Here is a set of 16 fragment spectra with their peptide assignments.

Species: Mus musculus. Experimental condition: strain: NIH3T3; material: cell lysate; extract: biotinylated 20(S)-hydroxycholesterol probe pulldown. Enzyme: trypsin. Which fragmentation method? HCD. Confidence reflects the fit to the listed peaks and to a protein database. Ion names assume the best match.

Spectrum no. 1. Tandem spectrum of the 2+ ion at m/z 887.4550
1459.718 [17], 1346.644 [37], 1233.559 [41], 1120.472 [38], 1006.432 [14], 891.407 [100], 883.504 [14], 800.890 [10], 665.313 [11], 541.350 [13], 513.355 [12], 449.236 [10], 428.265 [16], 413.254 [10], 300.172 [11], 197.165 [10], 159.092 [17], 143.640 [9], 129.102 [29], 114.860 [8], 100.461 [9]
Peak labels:
449.236 → y5+
665.313 → y7+
891.407 → y9+
1006.432 → y10+
1120.472 → y11+
1233.559 → y12+
1346.644 → y13+
1459.718 → y14+
428.265 → b3+
541.350 → b4+
883.504 → b7+
129.102 → y1-H2O+
513.355 → a4+
300.172 → internal WL
413.254 → internal WLL
159.092 → immonium W
Sequence: KWLLLNDPEDTSSGAK, probability 0.99
Theoretical neutral mass: 1772.8945 Da
Taxon: Mus musculus
Order not fixed by the main ion series: K1-W2, P8-E9, D10-T11, S12-K16

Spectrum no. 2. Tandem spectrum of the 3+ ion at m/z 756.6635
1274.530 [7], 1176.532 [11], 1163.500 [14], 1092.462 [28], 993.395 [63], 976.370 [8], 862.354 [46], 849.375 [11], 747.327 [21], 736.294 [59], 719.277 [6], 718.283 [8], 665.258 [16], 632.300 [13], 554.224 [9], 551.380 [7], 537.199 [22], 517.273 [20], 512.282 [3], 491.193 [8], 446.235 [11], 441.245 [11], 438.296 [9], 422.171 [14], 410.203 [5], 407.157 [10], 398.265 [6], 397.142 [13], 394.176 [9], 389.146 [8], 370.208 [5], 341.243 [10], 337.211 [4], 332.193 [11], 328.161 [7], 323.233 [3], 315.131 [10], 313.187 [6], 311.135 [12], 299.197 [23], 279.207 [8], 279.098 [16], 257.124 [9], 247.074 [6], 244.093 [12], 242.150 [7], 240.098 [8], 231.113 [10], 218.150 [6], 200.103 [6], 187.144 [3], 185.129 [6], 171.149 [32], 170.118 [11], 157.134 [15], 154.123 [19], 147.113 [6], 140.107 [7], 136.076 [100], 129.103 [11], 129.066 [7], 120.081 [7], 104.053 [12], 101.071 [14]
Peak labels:
147.113 → y1+
218.150 → y2+
332.193 → y3+
446.235 → y4+
517.273 → y5+
632.300 → y6+
747.327 → y7+
862.354 → y8+
993.395 → y9+
1092.462 → y10+
1163.500 → y11+
422.171 → b3+
537.199 → b4+
665.258 → b5+
736.294 → b6+
849.375 → b7+
1176.532 → b10+
129.103 → y1-H2O+
976.370 → y9-NH3+
1274.530 → y12-NH3+
718.283 → b6-H2O+
231.113 → a2+
394.176 → a3+
157.134 → internal AL-CO
185.129 → internal AL
200.103 → internal QA
242.150 → internal LQ
244.093 → internal DQ
247.074 → internal MD
257.124 → internal QQ
279.098 → internal YD
313.187 → internal QAL
315.131 → internal DQA
328.161 → internal QQA
370.208 → internal LQQ
407.157 → internal YDQ
441.245 → internal QALQ
554.224 → internal FYDQ
101.071 → immonium Q
104.053 → immonium M
120.081 → immonium F
136.076 → immonium Y
Sequence: [-17.0265]-QFYDQALQQAVMDDDANNAK, probability 0.99
Theoretical neutral mass: 2266.9801 Da
Taxon: Mus musculus
Order not fixed by the main ion series: Q1-Y3

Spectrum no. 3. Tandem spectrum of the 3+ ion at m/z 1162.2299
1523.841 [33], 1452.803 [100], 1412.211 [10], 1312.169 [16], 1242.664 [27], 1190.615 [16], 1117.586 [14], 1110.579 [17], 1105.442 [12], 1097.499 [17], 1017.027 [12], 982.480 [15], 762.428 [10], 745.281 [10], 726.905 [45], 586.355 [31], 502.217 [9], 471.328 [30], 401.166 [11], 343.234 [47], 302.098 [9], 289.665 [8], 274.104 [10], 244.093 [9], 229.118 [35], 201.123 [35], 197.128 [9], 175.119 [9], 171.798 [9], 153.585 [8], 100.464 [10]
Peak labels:
343.234 → y3+
471.328 → y4+
586.355 → y5+
1242.664 → y11+
1452.803 → y13+
726.905 → y13++
1523.841 → y14+
762.428 → y14++
1017.027 → y19++
1190.615 → y22++
1312.169 → y24++
1412.211 → y26++
229.118 → b2+
401.166 → b4+
502.217 → b5+
1105.442 → b10+
201.123 → a2+
197.128 → internal PV
244.093 → internal NE
274.104 → internal GDT
302.098 → internal EGD
Sequence: VEGDTC[+57.0215]SLNEFSITGSTYAPIGEVQKDDKPVK, probability 0.90
Theoretical neutral mass: 3483.6715 Da
Taxon: Mus musculus
Order not fixed by the main ion series: V1-E2, G3-D4, S7-L8, N9-E10, F11-I13, T14-Y18, P20-I21, G22-D27, P30-K32

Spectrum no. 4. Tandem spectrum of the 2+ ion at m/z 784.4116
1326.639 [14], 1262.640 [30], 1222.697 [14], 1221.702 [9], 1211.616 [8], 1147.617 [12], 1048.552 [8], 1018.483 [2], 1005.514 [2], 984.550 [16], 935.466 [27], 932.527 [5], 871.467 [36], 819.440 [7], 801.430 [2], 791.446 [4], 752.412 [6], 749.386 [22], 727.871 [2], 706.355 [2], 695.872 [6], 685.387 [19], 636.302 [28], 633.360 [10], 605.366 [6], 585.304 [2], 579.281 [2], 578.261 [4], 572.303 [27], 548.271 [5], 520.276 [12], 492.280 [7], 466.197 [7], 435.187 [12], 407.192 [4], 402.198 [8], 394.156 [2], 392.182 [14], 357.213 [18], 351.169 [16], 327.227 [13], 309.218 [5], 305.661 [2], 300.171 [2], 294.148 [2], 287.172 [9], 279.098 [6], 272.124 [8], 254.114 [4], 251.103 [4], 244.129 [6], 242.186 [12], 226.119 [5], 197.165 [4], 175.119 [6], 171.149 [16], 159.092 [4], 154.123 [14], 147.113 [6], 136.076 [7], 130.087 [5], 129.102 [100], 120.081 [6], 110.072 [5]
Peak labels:
147.113 → y1+
294.148 → y2+
351.169 → y3+
466.197 → y4+
579.281 → y5+
636.302 → y6+
749.386 → y7+
935.466 → y8+
1048.552 → y9+
1211.616 → y10+
1326.639 → y11+
727.871 → y12++
242.186 → b2+
357.213 → b3+
520.276 → b4+
633.360 → b5+
819.440 → b6+
932.527 → b7+
129.102 → y1-H2O+
130.087 → y1-NH3+
287.172 → y3-CH4SO+
402.198 → y4-CH4SO+
572.303 → y6-CH4SO+
685.387 → y7-CH4SO+
871.467 → y8-CH4SO+
984.550 → y9-CH4SO+
1147.617 → y10-CH4SO+
1262.640 → y11-CH4SO+
695.872 → y12-CH4SO++
801.430 → b6-H2O+
492.280 → a4+
605.366 → a5+
791.446 → a6+
752.412 → p-CH4SO++
392.182 → internal DYL
407.192 → internal KDY
578.261 → internal DYLW
136.076 → immonium Y
159.092 → immonium W
Sequence: IKDYLWLGLDGM[+15.9949]K, probability 0.99
Theoretical neutral mass: 1566.8116 Da
Taxon: Mus musculus
Order not fixed by the main ion series: none

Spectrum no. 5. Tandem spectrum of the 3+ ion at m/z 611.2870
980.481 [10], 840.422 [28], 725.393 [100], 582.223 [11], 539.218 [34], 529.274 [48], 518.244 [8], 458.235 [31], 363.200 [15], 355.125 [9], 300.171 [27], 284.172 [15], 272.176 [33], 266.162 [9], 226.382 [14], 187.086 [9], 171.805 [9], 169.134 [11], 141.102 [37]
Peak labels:
284.172 → y2+
458.235 → y4+
529.274 → y5+
725.393 → y7+
363.200 → y7++
840.422 → y8+
300.171 → b2+
518.244 → b4+
266.162 → y2-H2O+
272.176 → a2+
Sequence: LWM[+15.9949]AAM[+15.9949]QQDPVASSHK, probability 0.90
Theoretical neutral mass: 1830.8393 Da
Taxon: Mus musculus
Order not fixed by the main ion series: L1-W2, M3-A4, A5-Q8, P10-V11, H15-K16

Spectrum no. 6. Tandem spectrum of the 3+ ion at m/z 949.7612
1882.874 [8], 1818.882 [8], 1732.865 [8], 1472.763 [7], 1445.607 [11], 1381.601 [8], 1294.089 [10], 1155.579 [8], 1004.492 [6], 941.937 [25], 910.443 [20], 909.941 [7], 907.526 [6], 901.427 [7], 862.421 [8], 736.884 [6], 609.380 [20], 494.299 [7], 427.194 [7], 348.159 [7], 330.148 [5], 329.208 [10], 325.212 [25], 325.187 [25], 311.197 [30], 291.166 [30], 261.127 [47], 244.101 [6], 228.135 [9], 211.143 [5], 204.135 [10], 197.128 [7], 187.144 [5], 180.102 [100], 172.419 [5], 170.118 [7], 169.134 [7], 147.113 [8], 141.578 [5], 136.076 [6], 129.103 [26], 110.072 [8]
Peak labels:
147.113 → y1+
204.135 → y2+
291.166 → y3+
862.421 → y8+
1445.607 → y12+
1882.874 → y16+
941.937 → y16++
1294.089 → y23++
261.127 → b2+
348.159 → b3+
129.103 → y1-H2O+
1381.601 → y12-CH4SO+
1818.882 → y16-CH4SO+
909.941 → y16-CH4SO++
197.128 → b2-CH4SO+
330.148 → b3-H2O+
901.427 → b9-CH4SO+
325.187 → internal PLN
Sequence: LM[+15.9949]SSNSTDLPLNIEC[+57.0215]FM[+15.9949]NDKDVSGK, probability 0.90
Theoretical neutral mass: 2846.2772 Da
Taxon: Mus musculus
Order not fixed by the main ion series: L1-M2, S4-L9, P10-I13, E14-M17, N18-V22

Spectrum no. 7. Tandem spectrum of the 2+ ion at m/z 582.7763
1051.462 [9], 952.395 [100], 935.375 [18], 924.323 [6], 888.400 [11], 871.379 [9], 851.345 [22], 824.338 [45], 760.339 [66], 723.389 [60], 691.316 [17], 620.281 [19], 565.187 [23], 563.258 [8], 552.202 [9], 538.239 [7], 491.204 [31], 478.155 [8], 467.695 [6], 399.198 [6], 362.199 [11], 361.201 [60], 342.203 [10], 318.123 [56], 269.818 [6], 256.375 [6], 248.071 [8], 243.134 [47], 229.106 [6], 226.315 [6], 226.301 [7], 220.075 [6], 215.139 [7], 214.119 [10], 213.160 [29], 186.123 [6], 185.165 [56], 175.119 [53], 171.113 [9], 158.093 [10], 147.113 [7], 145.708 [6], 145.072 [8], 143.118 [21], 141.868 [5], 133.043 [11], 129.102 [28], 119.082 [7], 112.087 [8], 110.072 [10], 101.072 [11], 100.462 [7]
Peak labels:
175.119 → y1+
361.201 → y2+
563.258 → y4+
691.316 → y5+
851.345 → y6+
952.395 → y7+
1051.462 → y8+
213.160 → b2+
158.093 → y1-NH3+
935.375 → y7-NH3+
467.695 → y7-H2O++
185.165 → a2+
101.072 → immonium Q
112.087 → immonium R-NH3
133.043 → immonium C(cam)
Sequence: IVTC[+57.0215]QSDWR, probability 0.99
Theoretical neutral mass: 1163.5393 Da
Taxon: Mus musculus
Order not fixed by the main ion series: S6-D7

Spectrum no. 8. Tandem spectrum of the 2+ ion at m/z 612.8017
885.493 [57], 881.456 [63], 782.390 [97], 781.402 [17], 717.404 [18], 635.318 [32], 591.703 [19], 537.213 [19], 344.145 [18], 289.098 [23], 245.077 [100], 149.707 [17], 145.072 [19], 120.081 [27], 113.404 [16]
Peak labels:
635.318 → y5+
782.390 → y6+
881.456 → y7+
245.077 → b2+
344.145 → b3+
289.098 → internal C[+57.0215]Q
537.213 → internal FTC[+57.0215]Q
120.081 → immonium F
Sequence: EDVVFTC[+57.0215]QVK, probability 0.90
Theoretical neutral mass: 1223.5856 Da
Order not fixed by the main ion series: E1-D2, T6-K10

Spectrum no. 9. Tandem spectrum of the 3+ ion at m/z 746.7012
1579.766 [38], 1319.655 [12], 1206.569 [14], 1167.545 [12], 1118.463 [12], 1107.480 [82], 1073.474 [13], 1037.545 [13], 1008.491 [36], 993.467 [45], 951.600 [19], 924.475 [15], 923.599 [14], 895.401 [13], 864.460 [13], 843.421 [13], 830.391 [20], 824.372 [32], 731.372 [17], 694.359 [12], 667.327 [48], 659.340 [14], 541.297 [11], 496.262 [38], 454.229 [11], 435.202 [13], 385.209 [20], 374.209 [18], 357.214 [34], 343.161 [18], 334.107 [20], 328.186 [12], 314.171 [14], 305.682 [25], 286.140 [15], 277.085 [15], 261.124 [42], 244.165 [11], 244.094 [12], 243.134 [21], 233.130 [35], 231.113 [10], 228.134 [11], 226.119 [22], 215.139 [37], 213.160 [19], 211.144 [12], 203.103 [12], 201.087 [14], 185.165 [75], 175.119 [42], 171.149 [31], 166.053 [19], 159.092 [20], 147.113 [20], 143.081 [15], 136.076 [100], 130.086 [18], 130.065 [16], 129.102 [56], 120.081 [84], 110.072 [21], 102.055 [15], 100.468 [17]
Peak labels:
175.119 → y1+
496.262 → y4+
667.327 → y6+
830.391 → y7+
993.467 → y8+
1206.569 → y10+
1319.655 → y11+
1579.766 → y13+
213.160 → b2+
328.186 → b3+
659.340 → b6+
185.165 → a2+
334.107 → internal DAM[+15.9949]
374.209 → internal LPY
110.072 → immonium H
136.076 → immonium Y
Sequence: VLDAM[+15.9949]LPYLVNYYGNPHSR, probability 0.90
Theoretical neutral mass: 2237.0939 Da
Taxon: Mus musculus
Order not fixed by the main ion series: V1-L2, A4-L6, P7-Y8, V10-N11, G14-N15, P16-S18

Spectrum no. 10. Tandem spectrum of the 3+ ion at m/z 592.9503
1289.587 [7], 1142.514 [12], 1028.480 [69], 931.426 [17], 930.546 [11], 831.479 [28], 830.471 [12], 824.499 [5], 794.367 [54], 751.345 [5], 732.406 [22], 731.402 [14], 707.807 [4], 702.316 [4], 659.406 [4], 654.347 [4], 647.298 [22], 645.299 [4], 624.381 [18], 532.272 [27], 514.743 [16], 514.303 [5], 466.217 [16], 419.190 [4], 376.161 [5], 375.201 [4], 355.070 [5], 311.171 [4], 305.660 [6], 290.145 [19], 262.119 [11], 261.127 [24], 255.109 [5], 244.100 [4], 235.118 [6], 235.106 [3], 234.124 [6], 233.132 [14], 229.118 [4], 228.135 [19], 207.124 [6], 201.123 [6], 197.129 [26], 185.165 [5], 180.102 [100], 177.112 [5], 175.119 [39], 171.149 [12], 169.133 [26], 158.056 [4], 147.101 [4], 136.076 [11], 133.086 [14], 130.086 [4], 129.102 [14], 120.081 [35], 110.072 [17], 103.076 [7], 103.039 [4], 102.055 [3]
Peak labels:
175.119 → y1+
290.145 → y2+
419.190 → y3+
532.272 → y4+
647.298 → y5+
794.367 → y6+
931.426 → y7+
466.217 → y7++
1028.480 → y8+
514.743 → y8++
1142.514 → y9+
1289.587 → y10+
645.299 → y10++
702.316 → y11++
261.127 → b2+
197.129 → b2-CH4SO+
233.132 → a2+
201.123 → internal DL-CO
207.124 → internal PH-CO
228.135 → internal IN
229.118 → internal DL
234.124 → internal NF-CO
235.118 → internal PH
262.119 → internal NF
375.201 → internal INF
376.161 → internal NFN
102.055 → immonium E
110.072 → immonium H
120.081 → immonium F
Sequence: IM[+15.9949]INFNPHFDLEDR, probability 0.99
Theoretical neutral mass: 1775.8301 Da
Taxon: Mus musculus
Order not fixed by the main ion series: I1-M2

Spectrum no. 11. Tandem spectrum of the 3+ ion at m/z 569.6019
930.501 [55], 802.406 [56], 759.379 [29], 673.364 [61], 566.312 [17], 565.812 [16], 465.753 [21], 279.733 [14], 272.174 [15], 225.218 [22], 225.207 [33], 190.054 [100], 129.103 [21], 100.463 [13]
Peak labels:
272.174 → y2+
673.364 → y6+
802.406 → y7+
930.501 → y8+
465.753 → y8++
565.812 → y10++
759.379 → y13++
190.054 → b1+
566.312 → y10++ M+1
Sequence: [+42.0106]-M[+15.9949]EEESIKEGSEKPR, probability 0.90
Theoretical neutral mass: 1705.7829 Da
Taxon: Mus musculus
Order not fixed by the main ion series: S5-I6, G9-K12, P13-R14

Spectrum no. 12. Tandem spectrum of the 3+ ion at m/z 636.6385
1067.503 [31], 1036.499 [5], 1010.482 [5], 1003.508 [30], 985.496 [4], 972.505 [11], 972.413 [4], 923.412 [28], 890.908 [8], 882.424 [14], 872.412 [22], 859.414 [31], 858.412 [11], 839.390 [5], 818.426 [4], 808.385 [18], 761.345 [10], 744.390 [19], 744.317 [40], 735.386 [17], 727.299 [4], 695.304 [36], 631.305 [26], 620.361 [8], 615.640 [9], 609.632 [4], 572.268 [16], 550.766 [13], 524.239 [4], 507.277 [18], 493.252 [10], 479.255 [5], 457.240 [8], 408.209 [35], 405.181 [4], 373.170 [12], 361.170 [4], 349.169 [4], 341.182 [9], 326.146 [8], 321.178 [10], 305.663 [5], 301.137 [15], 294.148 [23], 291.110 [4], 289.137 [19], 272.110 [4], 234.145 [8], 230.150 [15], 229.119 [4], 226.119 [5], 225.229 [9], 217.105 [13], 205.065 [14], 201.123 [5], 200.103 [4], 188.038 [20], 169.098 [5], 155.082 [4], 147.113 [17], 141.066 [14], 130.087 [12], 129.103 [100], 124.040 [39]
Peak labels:
147.113 → y1+
294.148 → y2+
524.239 → y4+
695.304 → y6+
808.385 → y7+
923.412 → y8+
1036.499 → y9+
457.240 → b5+
572.268 → b6+
744.317 → b8+
872.412 → b9+
985.496 → b10+
493.252 → b10++
550.766 → b11++
129.103 → y1-H2O+
130.087 → y1-NH3+
230.150 → y2-CH4SO+
405.181 → y3-H2O+
744.390 → y7-CH4SO+
859.414 → y8-CH4SO+
972.505 → y9-CH4SO+
631.305 → y11-H2O++
169.098 → b2-NH3+
200.103 → internal GAA
Sequence: KGAAEDGDKLDIGNTEM[+15.9949]K, probability 0.99
Theoretical neutral mass: 1906.8942 Da
Taxon: Mus musculus
Order not fixed by the main ion series: K1-E5, G7-D8, G13-N14, T15-E16

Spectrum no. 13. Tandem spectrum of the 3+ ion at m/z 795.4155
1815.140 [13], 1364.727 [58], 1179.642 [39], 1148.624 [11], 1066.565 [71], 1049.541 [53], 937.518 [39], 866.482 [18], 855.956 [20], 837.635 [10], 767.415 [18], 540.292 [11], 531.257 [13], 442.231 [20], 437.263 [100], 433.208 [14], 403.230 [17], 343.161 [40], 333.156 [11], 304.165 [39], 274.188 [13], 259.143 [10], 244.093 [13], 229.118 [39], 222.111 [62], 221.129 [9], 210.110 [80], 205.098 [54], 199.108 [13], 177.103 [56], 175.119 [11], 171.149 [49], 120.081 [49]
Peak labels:
175.119 → y1+
274.188 → y2+
403.230 → y3+
540.292 → y4+
767.415 → y6+
866.482 → y7+
937.518 → y8+
1066.565 → y9+
1179.642 → y10+
1364.727 → y12+
205.098 → b2+
304.165 → b3+
433.208 → b4+
1049.541 → y9-NH3+
177.103 → a2+
199.108 → internal PT
229.118 → internal VE
333.156 → internal FGQ
442.231 → internal QLEA
531.257 → internal PTFGQ
120.081 → immonium F
Sequence: GFVEIEPTFGQLEAVNLHEVR, probability 0.99
Theoretical neutral mass: 2383.2172 Da
Taxon: Mus musculus
Order not fixed by the main ion series: G1-F2, I5-F9, G10-Q11, N16-L17

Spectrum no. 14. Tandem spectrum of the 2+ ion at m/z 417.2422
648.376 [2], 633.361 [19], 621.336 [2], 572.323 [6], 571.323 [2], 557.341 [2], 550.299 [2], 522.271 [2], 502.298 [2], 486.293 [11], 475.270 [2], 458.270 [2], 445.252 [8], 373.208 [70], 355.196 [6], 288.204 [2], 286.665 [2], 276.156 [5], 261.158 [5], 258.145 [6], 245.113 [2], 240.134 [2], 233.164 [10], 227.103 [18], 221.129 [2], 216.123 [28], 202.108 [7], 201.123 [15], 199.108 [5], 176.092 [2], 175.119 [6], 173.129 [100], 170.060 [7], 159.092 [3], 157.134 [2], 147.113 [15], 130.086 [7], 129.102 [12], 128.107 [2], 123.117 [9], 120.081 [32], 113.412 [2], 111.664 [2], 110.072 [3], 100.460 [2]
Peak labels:
147.113 → y1+
276.156 → y2+
373.208 → y3+
486.293 → y4+
633.361 → y5+
201.123 → b2+
129.102 → y1-H2O+
130.086 → y1-NH3+
258.145 → y2-H2O+
355.196 → y3-H2O+
173.129 → a2+
199.108 → internal PE-CO
227.103 → internal PE
233.164 → internal LF-CO
261.158 → internal LF
120.081 → immonium F
Sequence: SLFLPEK, probability 0.99
Theoretical neutral mass: 832.4695 Da
Taxon: Mus musculus
Order not fixed by the main ion series: S1-L2

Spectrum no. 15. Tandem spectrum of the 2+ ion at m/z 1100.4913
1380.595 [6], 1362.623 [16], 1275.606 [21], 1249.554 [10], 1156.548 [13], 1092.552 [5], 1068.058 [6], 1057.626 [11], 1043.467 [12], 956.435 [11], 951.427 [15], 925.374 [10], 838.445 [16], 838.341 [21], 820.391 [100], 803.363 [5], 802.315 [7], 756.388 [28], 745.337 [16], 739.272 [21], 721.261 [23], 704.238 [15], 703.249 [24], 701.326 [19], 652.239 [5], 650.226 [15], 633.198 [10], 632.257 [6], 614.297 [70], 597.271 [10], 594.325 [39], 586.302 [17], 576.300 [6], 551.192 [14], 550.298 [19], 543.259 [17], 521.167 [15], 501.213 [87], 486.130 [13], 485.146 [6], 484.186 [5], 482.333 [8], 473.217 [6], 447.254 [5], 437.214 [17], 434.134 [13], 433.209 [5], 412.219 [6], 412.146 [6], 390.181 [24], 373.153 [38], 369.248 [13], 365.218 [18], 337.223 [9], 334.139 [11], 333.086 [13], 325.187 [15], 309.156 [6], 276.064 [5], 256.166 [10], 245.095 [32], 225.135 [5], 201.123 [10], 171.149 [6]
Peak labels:
576.300 → y5+
820.391 → y7+
951.427 → y8+
1275.606 → y11+
521.167 → b5+
739.272 → b7+
838.341 → b8+
925.374 → b9+
1249.554 → b12+
1380.595 → b13+
756.388 → y7-CH4SO+
803.363 → y7-NH3+
650.226 → b6-H2O+
721.261 → b7-H2O+
325.187 → internal PNL
333.086 → internal GC[+57.0215]D
334.139 → internal DFA
373.153 → internal PM[+15.9949]Q
412.219 → internal SPNL
433.209 → internal DFAV
434.134 → internal TGC[+57.0215]D
501.213 → internal PM[+15.9949]QQ
614.297 → internal PM[+15.9949]QQI
701.326 → internal PM[+15.9949]QQIS
Sequence: STGC[+57.0215]DFAVSPNLMPM[+15.9949]QQIST, probability 0.90
Theoretical neutral mass: 2198.9646 Da
Taxon: Mus musculus
Order not fixed by the main ion series: S1-D5, F6-A7, P10-L12, P14-M15, Q16-T20

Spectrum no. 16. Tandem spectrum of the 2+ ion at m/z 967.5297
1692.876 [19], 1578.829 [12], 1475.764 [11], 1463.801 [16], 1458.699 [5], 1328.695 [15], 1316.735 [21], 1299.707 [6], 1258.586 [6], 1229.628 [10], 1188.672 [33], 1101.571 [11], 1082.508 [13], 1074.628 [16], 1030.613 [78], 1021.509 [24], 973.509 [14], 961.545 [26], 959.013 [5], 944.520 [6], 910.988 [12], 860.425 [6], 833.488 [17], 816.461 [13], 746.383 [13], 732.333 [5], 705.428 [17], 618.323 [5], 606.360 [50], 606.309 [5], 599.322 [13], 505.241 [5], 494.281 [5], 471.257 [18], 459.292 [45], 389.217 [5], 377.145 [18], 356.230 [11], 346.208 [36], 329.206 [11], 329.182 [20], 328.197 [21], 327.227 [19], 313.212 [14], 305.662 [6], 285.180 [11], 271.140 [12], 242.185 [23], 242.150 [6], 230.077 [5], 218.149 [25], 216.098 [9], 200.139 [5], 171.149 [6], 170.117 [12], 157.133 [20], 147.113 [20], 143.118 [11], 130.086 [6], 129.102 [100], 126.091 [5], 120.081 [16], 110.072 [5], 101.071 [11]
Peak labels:
147.113 → y1+
218.149 → y2+
346.208 → y3+
459.292 → y4+
606.360 → y5+
705.428 → y6+
833.488 → y7+
961.545 → y8+
1074.628 → y9+
1188.672 → y10+
1316.735 → y11+
1463.801 → y12+
1578.829 → y13+
1692.876 → y14+
910.988 → y15++
242.185 → b2+
356.230 → b3+
471.257 → b4+
618.323 → b5+
746.383 → b6+
860.425 → b7+
973.509 → b8+
1101.571 → b9+
1229.628 → b10+
1328.695 → b11+
1475.764 → b12+
129.102 → y1-H2O+
130.086 → y1-NH3+
200.139 → y2-H2O+
328.197 → y3-H2O+
329.182 → y3-NH3+
816.461 → y7-NH3+
944.520 → y8-NH3+
1299.707 → y11-NH3+
606.309 → b10-H2O++
959.013 → p-NH3++
230.077 → internal ND
242.150 → internal LQ
377.145 → internal NDF
389.217 → internal FLQ
505.241 → internal KNDF
101.071 → immonium Q
120.081 → immonium F
Sequence: IKNDFQNLQQVFLQAK, probability 0.99
Theoretical neutral mass: 1933.0421 Da
Taxon: Mus musculus
Order not fixed by the main ion series: none